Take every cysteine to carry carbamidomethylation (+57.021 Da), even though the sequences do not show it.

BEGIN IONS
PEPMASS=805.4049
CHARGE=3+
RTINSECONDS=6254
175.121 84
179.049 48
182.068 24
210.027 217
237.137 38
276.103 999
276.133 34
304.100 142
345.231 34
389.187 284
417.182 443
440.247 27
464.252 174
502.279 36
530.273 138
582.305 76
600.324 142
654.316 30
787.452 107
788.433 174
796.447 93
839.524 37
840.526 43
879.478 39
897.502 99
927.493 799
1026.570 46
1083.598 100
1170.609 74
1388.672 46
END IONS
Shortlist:
#1 HVYTVPVTMSESGVPNEELAVR - 90%
Modifications: none; Monoisotopic mass: 2413.1948 Da; Precursor error: -0.8 ppm; Matched intensity: 41%; Backbone bonds with an ion: 10 of 21; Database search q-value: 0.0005; Stretches of unproven order: H1-V2, Y3-V5, P6-V7, M9-E11, P15-L19, A20-V21
Annotation: [(175.121, "y1"), (345.231, "y3"), (927.493, "y8"), (464.252, "y8++"), (1026.570, "y9"), (1083.598, "y10"), (1170.609, "y11"), (237.137, "b2"), (600.324, "b5"), (796.447, "b7"), (897.502, "b8"), (1388.672, "b13"), (582.305, "b5-H2O"), (879.478, "b8-H2O"), (440.247, "b8-H2O++"), (654.316, "internal-PNEELA")]

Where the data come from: The proteins underwent trypsin digestion. Run on Q Exactive.